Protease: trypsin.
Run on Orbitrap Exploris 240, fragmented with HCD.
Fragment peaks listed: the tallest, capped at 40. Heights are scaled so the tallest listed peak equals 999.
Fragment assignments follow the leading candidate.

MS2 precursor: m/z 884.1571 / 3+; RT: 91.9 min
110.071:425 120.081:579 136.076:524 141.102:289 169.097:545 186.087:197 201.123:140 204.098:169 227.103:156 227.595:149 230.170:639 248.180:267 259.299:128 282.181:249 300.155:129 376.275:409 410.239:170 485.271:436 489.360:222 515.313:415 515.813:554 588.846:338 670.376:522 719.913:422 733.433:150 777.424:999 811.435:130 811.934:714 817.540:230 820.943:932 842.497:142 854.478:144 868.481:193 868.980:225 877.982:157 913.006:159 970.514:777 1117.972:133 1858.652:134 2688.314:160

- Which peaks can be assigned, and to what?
  204.098 y2 +QG, 485.271 y5 +PAL, 817.540 b3 +(tmt)-K(tmt)MV, 515.313 b5++ +PD, 588.846 b6++ +F, 670.376 b7++ +Y, 719.913 b8++ +V, 777.424 b9++ +D, 820.943 b10++ +S, 913.006 b12++ +IA, 970.514 b13++ +D, 186.087 y2-H2O, 300.155 y3-NH3, 811.934 b10-H2O++, 868.481 b11-H2O++, 141.102 int. PA-CO, 169.097 int. PA, 201.123 int. SI, 282.181 int. LPA, 410.239 int. PALQ, 120.081 Imm-F, 136.076 Imm-Y, 230.170 tag ion, 868.980 b11-H2O++ isotope

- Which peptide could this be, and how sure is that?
  #1 (tmt)-K(tmt)MVPDFYVDSIADLLPALQG - 0.99

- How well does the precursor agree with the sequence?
  Error in ppm: 0.0 (calculated m/z 884.1571).

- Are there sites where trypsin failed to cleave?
  1 missed: after K1.

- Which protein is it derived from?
  Glycerol-3-phosphate phosphatase (Pgp, Q8CHP8), residues 302 to 321.

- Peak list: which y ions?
  y2 and y5.